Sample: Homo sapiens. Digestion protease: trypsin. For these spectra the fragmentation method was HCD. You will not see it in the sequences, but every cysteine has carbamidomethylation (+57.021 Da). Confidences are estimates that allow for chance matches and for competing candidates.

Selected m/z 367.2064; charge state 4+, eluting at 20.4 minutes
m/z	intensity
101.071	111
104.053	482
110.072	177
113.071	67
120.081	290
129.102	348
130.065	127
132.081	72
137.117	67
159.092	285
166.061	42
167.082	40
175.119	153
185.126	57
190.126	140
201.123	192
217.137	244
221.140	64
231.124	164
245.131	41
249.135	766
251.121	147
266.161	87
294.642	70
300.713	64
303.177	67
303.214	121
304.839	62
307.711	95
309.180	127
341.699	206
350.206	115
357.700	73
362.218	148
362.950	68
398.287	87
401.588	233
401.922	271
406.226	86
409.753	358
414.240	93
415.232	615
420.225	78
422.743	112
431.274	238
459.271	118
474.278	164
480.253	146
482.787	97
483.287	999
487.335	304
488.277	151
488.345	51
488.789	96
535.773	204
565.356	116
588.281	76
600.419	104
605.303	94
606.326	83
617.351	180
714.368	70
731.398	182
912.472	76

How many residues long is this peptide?
It has 11 residues.

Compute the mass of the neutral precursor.
Neutral mass = 4 × (m/z − 1.00728) = 1464.796 Da.

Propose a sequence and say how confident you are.
#1 KHIQDLNWQRK, 99%

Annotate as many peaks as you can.
249.135 -> b2-NH3 | 129.102 -> y1-H2O | 159.092 -> Imm-W | 431.274 -> y3 | 535.773 -> y8-NH3++ | 731.398 -> y5 | 617.351 -> y4 | 110.072 -> Imm-H | 362.218 -> b3-NH3 | 480.253 -> y7++ | 190.126 -> b3++ | 309.180 -> y4++ | 303.214 -> y2 | 422.743 -> y6++ | 101.071 -> Imm-Q | 605.303 -> b5-NH3 | 266.161 -> b2 | 714.368 -> y5-NH3 | 362.950 -> p-NH3++++

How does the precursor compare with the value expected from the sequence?
Calculation gives m/z 367.2060, hence an error of +1.0 ppm.

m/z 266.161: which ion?
m/z 266.161 is due to b2, that is, the first 2 residues (KH), charge 1+.

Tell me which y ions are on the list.
y2, y3, y4, y5, y6 and y7.

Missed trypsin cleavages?
2, after K1 and R10.